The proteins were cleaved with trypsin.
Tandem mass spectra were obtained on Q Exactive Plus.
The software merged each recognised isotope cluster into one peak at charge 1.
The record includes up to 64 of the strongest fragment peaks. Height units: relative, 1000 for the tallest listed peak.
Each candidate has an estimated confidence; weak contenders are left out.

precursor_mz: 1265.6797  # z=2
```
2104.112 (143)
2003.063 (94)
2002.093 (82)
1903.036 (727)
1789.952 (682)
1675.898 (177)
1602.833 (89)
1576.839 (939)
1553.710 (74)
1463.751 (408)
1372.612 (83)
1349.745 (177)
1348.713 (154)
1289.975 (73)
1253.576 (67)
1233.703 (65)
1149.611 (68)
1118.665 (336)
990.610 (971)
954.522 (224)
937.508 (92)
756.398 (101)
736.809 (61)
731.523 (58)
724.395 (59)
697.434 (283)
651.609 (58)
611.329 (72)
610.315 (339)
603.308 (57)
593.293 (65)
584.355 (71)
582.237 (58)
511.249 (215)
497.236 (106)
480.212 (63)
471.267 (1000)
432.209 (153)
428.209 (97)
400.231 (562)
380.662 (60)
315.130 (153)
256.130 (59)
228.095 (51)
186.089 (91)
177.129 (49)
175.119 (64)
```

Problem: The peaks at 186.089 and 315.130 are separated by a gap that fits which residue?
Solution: The two peaks differ by 129.041; this matches glutamate (E), residue mass 129.043.

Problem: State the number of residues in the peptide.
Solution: Peptide length = 23 residues.

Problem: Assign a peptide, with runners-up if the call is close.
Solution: NAELTVLNVLDDDQPPVLIAPQR
Est. probability: 99%

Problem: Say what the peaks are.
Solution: 471.27 is y(4); 990.61 is y(9); 1576.84 is y(14); 1903.04 is y(17); 1789.95 is y(16); 400.23 is y(3); 1463.75 is y(13); 610.32 is b(6)-H2O; 1118.67 is y(10); 697.43 is y(6); 954.52 is b(9); 511.25 is b(5)-H2O; 1675.90 is y(15); 1348.71 is y(12); 315.13 is b(3); 428.21 is b(4); 937.51 is b(9)-NH3; 186.09 is b(2); 2002.09 is y(18); 584.36 is y(5); 1233.70 is y(11); 175.12 is y(1); 724.40 is b(7)-NH3

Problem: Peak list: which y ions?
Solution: y1, y3, y4, y5, y6, y9, y10, y11, y12, y13, y14, y15, y16, y17 and y18.

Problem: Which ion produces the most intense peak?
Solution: m/z 471.267 is labelled y(4), which refers to the last 4 residues (APQR), charge 1+.

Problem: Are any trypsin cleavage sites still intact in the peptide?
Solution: No, none.

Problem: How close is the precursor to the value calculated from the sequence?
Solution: Calculated m/z: 1265.6792; error: +0.4 ppm.